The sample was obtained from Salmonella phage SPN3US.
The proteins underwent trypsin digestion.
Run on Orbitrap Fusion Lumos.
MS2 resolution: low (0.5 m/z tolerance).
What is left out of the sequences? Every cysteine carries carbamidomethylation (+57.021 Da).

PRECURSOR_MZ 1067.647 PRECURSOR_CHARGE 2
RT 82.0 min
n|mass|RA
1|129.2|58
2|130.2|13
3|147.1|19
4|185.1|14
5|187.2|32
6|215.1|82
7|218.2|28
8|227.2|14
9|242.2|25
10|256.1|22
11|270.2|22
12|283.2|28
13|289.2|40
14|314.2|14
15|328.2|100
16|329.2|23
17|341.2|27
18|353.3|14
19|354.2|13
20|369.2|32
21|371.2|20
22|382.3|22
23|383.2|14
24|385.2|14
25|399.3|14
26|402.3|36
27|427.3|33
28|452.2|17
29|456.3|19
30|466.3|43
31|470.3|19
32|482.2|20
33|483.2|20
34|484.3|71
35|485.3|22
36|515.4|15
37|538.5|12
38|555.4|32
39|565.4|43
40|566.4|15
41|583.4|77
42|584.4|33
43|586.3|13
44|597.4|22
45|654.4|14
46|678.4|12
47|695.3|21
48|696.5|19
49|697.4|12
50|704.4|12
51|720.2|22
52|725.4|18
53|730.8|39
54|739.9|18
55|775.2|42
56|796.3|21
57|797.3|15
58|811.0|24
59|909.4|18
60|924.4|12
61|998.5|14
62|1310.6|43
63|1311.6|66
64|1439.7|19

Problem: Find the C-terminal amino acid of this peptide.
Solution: Residue: lysine (K).

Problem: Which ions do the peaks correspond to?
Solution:
147.1 y1
218.2 y2
289.2 y3
402.3 y4
515.4 y5
586.3 y6
1310.6 y14
215.1 b2
328.2 b3
427.3 b4
484.3 b5
583.4 b6
696.5 b7
775.2 b16^2
129.2 y1-18
385.2 y4-17
466.3 b5-18
565.4 b6-18
678.4 b7-18
187.2 a2
399.3 a4
456.3 a5
555.4 a6
485.3 b5 isotope
566.4 b6-18 isotope
584.4 b6 isotope

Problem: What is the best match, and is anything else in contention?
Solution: TLLVGVIKPESPATAAAILAAK (almost certain)

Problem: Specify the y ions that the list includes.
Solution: y1, y2, y3, y4, y5, y6 and y14.